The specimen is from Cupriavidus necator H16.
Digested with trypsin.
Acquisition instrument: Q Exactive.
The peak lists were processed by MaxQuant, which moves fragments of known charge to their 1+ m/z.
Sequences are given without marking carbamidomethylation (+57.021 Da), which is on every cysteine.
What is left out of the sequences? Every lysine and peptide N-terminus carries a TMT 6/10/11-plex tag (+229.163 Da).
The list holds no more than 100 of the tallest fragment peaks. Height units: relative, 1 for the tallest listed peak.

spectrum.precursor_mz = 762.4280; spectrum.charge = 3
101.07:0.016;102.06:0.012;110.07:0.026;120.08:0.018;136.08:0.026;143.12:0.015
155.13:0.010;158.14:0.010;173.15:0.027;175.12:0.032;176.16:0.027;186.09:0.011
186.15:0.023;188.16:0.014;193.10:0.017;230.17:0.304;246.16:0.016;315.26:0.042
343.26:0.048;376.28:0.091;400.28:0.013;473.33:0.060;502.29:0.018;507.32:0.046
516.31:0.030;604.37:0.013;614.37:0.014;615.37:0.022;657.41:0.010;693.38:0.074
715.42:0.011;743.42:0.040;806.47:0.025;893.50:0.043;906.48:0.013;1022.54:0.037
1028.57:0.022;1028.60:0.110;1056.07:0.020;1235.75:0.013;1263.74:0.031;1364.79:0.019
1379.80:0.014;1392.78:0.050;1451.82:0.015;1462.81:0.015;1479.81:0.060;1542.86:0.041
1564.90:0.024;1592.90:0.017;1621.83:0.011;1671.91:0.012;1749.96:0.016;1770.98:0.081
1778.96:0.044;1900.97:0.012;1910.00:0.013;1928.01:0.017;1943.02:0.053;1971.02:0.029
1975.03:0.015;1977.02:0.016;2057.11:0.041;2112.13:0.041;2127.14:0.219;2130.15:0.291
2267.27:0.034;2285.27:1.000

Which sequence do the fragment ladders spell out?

With a charge of 3+, the precursor at m/z 762.4280 amounts to 2284.262 Da as a neutral molecule.

The y series is read from the C-terminus and starts from water plus a proton (19.018):
y1 376.28: +357.26 = K(+229.16)
y2 507.32: +131.04 = M
y(n) 693.38: +186.06 = a gap that could be W, or A + D, or E + G
y(n) 806.47: +113.09 = L/I
y(n) 893.50: +87.03 = S
y(n) 1022.54: +129.04 = E
y(n) 1379.80: +357.26 = K(+229.16)
y(n) 1542.86: +163.06 = Y
y(n) 1671.91: +129.05 = E
y(n) 1770.98: +99.07 = V
y(n) 1943.02: +172.04 = a gap that could be D + G
Delta (MH+ - last y): 342.25 = L/I with the terminal +229.16

We read the b series from the N-terminus, starting from a proton (1.007):
b1 343.26: +342.25 = L/I with the terminal +229.16
b2 400.28: +57.02 = G
b4 614.37: +214.09 = a gap that could be D + V
b5 743.42: +129.05 = E
b6 906.48: +163.06 = Y
b7 1263.74: +357.26 = K(+229.16)
b8 1392.78: +129.04 = E
b9 1479.81: +87.03 = S
b10 1592.90: +113.09 = L/I
b(n) 1778.96: +186.06 = a gap that could be W, or A + D, or E + G
b(n) 1910.00: +131.04 = M
From the last b ion to the whole peptide (MH+, less water): 357.26 = K(+229.16)

Between the cleavages of b 400.28 and y 1770.98, by the precursor mass: 115.02 = D

From these steps alone: LGDVEYKESL[186.06]MK. Each L may be isoleucine.

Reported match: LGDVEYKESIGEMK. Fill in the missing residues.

186.06 = GE (calculated 186.064)
The peptide's calculated mass is 2284.259 Da.

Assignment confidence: secure
Labelled peaks:
mz,ion
376.28,y1+
507.32,y2+
693.38,y4+
806.47,y5+
893.50,y6+
1022.54,y7+
1379.80,y8+
1542.86,y9+
1671.91,y10+
1770.98,y11+
1943.02,y13+
343.26,b1+
400.28,b2+
614.37,b4+
743.42,b5+
906.48,b6+
1263.74,b7+
1392.78,b8+
1479.81,b9+
1592.90,b10+
1778.96,b12+
1910.00,b13+
315.26,a1+
715.42,a5+
1235.75,a7+
1364.79,a8+
1451.82,a9+
1564.90,a10+
2285.27,p+
102.06,Imm-E
136.08,Imm-Y
230.17,intact tag